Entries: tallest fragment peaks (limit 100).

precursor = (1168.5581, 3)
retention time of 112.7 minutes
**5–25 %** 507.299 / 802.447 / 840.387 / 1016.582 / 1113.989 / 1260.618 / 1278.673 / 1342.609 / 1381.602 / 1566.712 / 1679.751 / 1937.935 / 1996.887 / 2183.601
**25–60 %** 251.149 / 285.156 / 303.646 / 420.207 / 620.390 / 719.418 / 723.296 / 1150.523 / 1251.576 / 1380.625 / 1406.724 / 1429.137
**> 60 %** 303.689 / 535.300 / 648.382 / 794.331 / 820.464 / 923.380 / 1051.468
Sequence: NLGIHIATPVFDGATSDDLWETVKEAGMDSDAK
Certainty: firm, 99%
Mods: none | Precursor error: -1.1 ppm | Matched intensity: 77% | Bonds covered: 19 of 32 | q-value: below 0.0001 | Taxon: Streptococcus mutans | Measured neutral mass: 3502.652 Da | Order not fixed by the main ion series: N1-G3, I4-H5, P9-V10, F11-D12, G13-A14, S16-D18, G27-D29, S30-K33
Assigned peaks:
251.149: int. IH
285.156: b3
420.207: y4
507.299: a5
535.300: b5
648.382: b6
719.418: b7
723.296: y7
794.331: y8
802.447: b8-18
820.464: b8
840.387: y15(2+)
923.380: y9
1016.582: b10
1051.468: y10
1150.523: y11
1251.576: y12
1278.673: b12
1342.609: y25(2+)
1380.625: y13
1406.724: b14
1566.712: y14
1937.935: b19
1996.887: y18

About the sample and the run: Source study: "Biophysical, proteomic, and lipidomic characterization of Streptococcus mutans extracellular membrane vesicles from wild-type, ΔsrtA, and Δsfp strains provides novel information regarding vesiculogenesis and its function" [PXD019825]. Species: Streptococcus mutans serotype C. Sample details: material: cytoplasmic membrane; medium: Terleckyj defined medium; genotype: wild type. Digestion of the proteins employed trypsin. Instrument = Q Exactive HF.